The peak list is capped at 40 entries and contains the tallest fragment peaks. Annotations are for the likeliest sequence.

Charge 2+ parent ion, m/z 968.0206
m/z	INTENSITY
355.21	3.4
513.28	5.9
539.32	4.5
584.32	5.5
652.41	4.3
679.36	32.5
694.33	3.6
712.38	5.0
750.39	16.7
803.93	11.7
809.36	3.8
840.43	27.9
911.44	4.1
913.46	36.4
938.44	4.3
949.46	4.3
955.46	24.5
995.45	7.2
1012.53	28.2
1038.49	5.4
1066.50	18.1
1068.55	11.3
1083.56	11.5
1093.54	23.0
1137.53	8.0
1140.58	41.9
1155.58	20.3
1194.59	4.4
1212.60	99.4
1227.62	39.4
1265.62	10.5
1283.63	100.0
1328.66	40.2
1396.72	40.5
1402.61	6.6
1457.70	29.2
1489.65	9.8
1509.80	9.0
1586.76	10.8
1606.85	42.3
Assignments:
| m/z | ion |
|---|---|
| 355.21 | y3 +HAK |
| 513.28 | y5 +SA |
| 584.32 | y6 +A |
| 712.38 | y7 +Q |
| 840.43 | y9 +GA |
| 955.46 | y10 +D |
| 1068.55 | y11 +L |
| 1155.58 | y12 +S |
| 1212.60 | y13 +G |
| 1283.63 | y14 +A |
| 1396.72 | y15 +L |
| 1606.85 | y17 +PL |
| 803.93 | y17²⁺ |
| 539.32 | b6 |
| 652.41 | b7 +L |
| 1509.80 | b17 |
| 938.44 | y10-NH3 |
| 1194.59 | y13-H2O |
| 1265.62 | y14-H2O |
Likeliest peptide: GLASPLLAGSLDGAQASAHAK
Reliability: 99%
Also possible: none in contention
Modified residues: none; Monoisotopic mass: 1934.0221 Da; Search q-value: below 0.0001; Protein: RNA recognition motif domain-containing protein (BN1205_015220, B9PGV5); Organism: Toxoplasma gondii; Order not fixed by the main ion series: G1-S4, P5-L6, G13-A14, H19-K21
Likely co-fragmented peptide: DC(+57.02)AEETSGAVYAPYFPR [z=2] - y5 679.36, y6 750.39, y7 913.46, y8 1012.53, y10 1140.58, y11 1227.62, y12 1328.66, y13 1457.70, y14 1586.76

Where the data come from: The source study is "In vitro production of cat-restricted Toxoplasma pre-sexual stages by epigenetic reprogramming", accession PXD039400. Organisms in this study: Homo sapiens and Toxoplasma gondii RH. Sample conditions: strain: RH AP2XII-1 mAID / AP2XI-2 mAID; material: infected human foreskin fibroblast cells; genotype: AP2XII-1 and AP2XI-2 conditional double knockdown (auxin-inducible degron); treatment: indole-3-acetic acid (AP2 depletion); time: 48 h; medium: DMEM with 10% fetal bovine serum. For digestion, trypsin was used. Note that the instrument was Q Exactive HF.